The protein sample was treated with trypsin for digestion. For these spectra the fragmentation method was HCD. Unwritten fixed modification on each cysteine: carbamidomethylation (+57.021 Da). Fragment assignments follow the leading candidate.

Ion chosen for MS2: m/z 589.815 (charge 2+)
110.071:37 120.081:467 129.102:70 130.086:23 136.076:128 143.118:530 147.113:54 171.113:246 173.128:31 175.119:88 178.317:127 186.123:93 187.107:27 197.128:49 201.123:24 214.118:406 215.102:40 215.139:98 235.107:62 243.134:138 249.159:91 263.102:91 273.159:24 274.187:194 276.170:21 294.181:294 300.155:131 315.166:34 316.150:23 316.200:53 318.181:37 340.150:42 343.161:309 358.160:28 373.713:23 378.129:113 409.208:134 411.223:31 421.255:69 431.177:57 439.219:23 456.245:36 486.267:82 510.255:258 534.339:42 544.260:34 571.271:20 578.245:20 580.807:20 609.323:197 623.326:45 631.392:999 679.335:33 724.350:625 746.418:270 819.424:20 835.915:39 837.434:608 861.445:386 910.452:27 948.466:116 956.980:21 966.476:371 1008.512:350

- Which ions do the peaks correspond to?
  631.392 [y5], 143.118 [a2], 120.081 [imm F], 861.445 [y7], 1008.512 [y8], 746.418 [y6], 171.113 [b2], 274.187 [y2], 378.129 [int(FDD)], 263.102 [int(FD)], 175.119 [y1], 421.255 [y3], 235.107 [int(FD-CO)], 316.200 [y5^2+], 534.339 [y4], 318.181 [b3], 373.713 [y6^2+], 580.807 [p-H2O^2+]

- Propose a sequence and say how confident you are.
  GLFDDPLFVR
Estimated probability: 0.99

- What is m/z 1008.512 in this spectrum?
  The ion y8 gives the peak at m/z 1008.512; it corresponds to the last 8 residues (FDDPLFVR), charge 1+.

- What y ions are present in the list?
  y1, y2, y3, y4, y5, y6, y7 and y8.